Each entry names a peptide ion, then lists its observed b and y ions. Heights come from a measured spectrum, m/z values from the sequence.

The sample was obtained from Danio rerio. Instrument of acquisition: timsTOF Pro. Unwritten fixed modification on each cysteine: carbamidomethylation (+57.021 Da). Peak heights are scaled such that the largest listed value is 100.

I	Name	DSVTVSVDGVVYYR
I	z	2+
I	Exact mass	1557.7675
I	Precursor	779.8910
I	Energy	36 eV
mz  rel. int.  Annotation
302.1347  73  b3
338.1823  69  y2
403.1823  83  b4
501.2456  73  y3
502.2508  25  b5
589.2828  46  b6
600.3140  38  y4
688.3512  41  b7
699.3824  59  y5
756.4039  78  y6
803.3781  23  b8
860.3996  56  b9
871.4308  27  y7
959.4680  14  b10
970.4993  28  y8
1057.5312  100  y9
1058.5364  32  b11
1156.5997  25  y10
1257.6473  36  y11
//

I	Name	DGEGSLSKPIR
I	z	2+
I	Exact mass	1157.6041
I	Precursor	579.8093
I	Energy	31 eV
mz  rel. int.  Annotation
302.0983  66  b3
359.1198  60  b4
385.2558  53  y3
446.1518  71  b5
513.3508  80  y4
559.2358  53  b6
600.3828  39  y5
646.2679  49  b7
713.4669  100  y6
774.3628  52  b8
800.4988  75  y7
857.5203  67  y8
871.4156  11  b9
984.4996  10  b10
986.5629  12  y9
1043.5844  39  y10
//

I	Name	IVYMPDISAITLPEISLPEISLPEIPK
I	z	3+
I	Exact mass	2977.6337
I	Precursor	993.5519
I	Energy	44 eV
mz  rel. int.  Annotation
244.1656  32  y2
357.2496  44  y3
376.2231  100  b3
486.2922  43  y4
507.2636  41  b4
561.8239  74  y10(2+)
583.3450  89  y5
604.3163  11  b5
618.3659  11  y11(2+)
696.4291  41  y6
718.4240  16  y13(2+)
783.4611  43  y7
831.4716  48  y15(2+)
832.4274  63  b7
888.0137  19  y16(2+)
896.5452  11  y8
938.5375  31  y17(2+)
990.4965  26  b9
995.0795  67  y18(2+)
1025.5878  11  y9
1103.5806  27  b10
1122.6405  12  y10
1204.6282  46  b11
1235.7246  14  y11
1236.6960  42  y23(2+)
1317.7123  19  b12
1322.7566  40  y12
//

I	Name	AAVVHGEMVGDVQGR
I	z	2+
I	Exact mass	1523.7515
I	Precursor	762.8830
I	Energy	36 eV
mz  rel. int.  Annotation
242.1499  100  b3
341.2183  10  b4
459.2674  71  y4
478.2773  95  b5
535.2987  66  b6
574.2944  62  y5
631.3158  93  y6
664.3413  10  b7
730.3842  36  y7
795.3818  30  b8
861.4247  24  y8
894.4502  37  b9
990.4673  57  y9
1047.4888  69  y10
1066.4987  22  b11
1184.5477  10  y11
1283.6161  23  y12
1293.6256  48  b13
//

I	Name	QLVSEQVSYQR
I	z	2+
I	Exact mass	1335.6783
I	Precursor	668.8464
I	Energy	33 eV
mz  rel. int.  Annotation
242.1499  67  b2
303.1775  68  y2
341.2183  65  b3
466.2408  26  y3
553.2729  71  y4
557.2930  26  b5
652.3413  12  y5
685.3515  24  b6
780.3999  62  y6
909.4424  51  y7
996.4745  100  y8
1095.5430  13  y9
//

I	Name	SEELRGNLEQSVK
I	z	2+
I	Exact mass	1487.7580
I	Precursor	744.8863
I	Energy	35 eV
mz  rel. int.  Annotation
246.1812  33  y2
333.2133  62  y3
346.1245  46  b3
459.2086  23  b4
461.2718  67  y4
590.3144  38  y5
615.3097  49  b5
672.3311  37  b6
703.3985  26  y6
786.3741  33  b7
817.4414  21  y7
874.4629  29  y8
899.4581  100  b8
1028.5007  66  b9
1030.5640  13  y9
1156.5593  27  b10
1243.5913  8  b11
1272.6907  6  y11
1342.6598  6  b12
//

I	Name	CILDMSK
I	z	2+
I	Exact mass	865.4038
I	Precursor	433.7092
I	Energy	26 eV
mz  rel. int.  Annotation
274.1220  48  b2
365.1853  100  y3
480.2122  86  y4
593.2963  76  y5
706.3804  79  y6
//

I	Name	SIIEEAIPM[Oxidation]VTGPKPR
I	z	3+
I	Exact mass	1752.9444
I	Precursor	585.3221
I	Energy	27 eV
mz  rel. int.  Annotation
272.1717  22  y2
314.2074  15  b3
443.2500  46  b4
451.2498  100  y8(2+)
497.3195  88  y4
499.7762  88  y9(2+)
556.3182  95  y10(2+)
591.8368  58  y11(2+)
643.3297  53  b6
655.3886  80  y6
656.3581  66  y12(2+)
720.8794  75  y13(2+)
754.4570  80  y7
777.4214  73  y14(2+)
998.5452  22  y9
//

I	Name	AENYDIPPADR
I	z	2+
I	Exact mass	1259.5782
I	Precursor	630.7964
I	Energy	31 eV
mz  rel. int.  Annotation
201.0870  6  b2
290.1459  5  y2
315.1299  24  b3
361.1830  15  y3
458.2358  25  y4
478.1932  18  b4
555.2885  100  y5
593.2202  10  b5
668.3726  16  y6
706.3043  17  b6
783.3995  41  y7
946.4629  14  y8
1060.5059  10  y9
//

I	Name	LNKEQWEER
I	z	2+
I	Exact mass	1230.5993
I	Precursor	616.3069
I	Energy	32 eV
mz  rel. int.  Annotation
228.1343  38  b2
304.1616  34  y2
356.2292  43  b3
433.2041  20  y3
485.2718  41  b4
613.3304  21  b5
619.2834  50  y4
747.3420  100  y5
799.4097  25  b6
876.3846  85  y6
1004.4796  73  y7
1118.5225  30  y8
//

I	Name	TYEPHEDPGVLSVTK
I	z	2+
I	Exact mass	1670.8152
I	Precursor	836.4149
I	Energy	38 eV
mz  rel. int.  Annotation
248.1605  58  y2
265.1183  21  b2
347.2289  53  y3
394.1609  26  b3
434.2609  57  y4
491.2137  58  b4
547.3450  100  y5
628.2726  51  b5
757.3151  47  b6
800.4876  55  y8
872.3421  99  b7
915.5146  52  y9
1026.4163  13  b9
1044.5571  29  y10
1125.4847  27  b10
1181.6161  29  y11
1238.5688  39  b11
1278.6688  30  y12
1325.6008  30  b12
1424.6692  13  b13
//

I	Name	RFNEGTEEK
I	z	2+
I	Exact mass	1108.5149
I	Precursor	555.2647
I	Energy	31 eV
mz  rel. int.  Annotation
276.1554  54  y2
405.1980  25  y3
418.2197  25  b3
506.2457  44  y4
547.2623  26  b4
563.2672  14  y5
604.2838  46  b5
692.3098  11  y6
705.3315  100  b6
806.3527  70  y7
834.3741  64  b7
953.4211  43  y8
963.4166  57  b8
//

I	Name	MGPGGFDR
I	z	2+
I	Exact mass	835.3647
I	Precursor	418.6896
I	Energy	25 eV
mz  rel. int.  Annotation
286.1220  12  b3
290.1459  11  y2
343.1435  3  b4
437.2143  5  y3
494.2358  17  y4
551.2573  100  y5
648.3100  6  y6
662.2603  4  b7
705.3315  19  y7
//